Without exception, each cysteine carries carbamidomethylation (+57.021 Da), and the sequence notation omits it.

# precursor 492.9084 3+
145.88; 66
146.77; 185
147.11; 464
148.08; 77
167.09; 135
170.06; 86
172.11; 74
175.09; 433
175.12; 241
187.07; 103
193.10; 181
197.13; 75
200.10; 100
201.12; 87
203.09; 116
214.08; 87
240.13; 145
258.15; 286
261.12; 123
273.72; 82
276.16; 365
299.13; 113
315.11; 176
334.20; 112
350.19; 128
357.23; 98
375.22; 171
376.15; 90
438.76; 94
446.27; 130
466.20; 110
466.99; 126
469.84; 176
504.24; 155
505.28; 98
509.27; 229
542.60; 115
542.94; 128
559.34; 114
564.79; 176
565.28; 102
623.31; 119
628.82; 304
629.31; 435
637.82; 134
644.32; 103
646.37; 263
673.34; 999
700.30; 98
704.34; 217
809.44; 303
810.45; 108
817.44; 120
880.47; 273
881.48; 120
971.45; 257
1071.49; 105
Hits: {"MAQEHAYSLAVEK": "99%"}
Modified residues: none
Formula: C64H101N17O21S
Theoretical neutral mass: 1475.7079 Da
Error: -3.0 ppm
Share of listed intensity explained: 57%
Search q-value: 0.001
Specificity: one end was not made by the enzyme
Stretches of unproven order: Q3-E4
Ions assigned:
ion	m/z
y1	147.11
internal-AQ-CO	172.11
a2	175.09
internal-AQ	200.10
internal-SL	201.12
b2	203.09
y2-H2O	258.15
y2	276.16
b5(2+)	299.13
y3	375.22
y4	446.27
internal-AQEH	466.20
y9(2+)	509.27
y5	559.34
y10-H2O(2+)	564.79
y10-NH3(2+)	565.28
y11-H2O(2+)	628.82
y11-NH3(2+)	629.31
y11(2+)	637.82
y6	646.37
y12(2+)	673.34
y7	809.44
y8	880.47

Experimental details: Organism(s): Arabidopsis thaliana. Protease used: trypsin.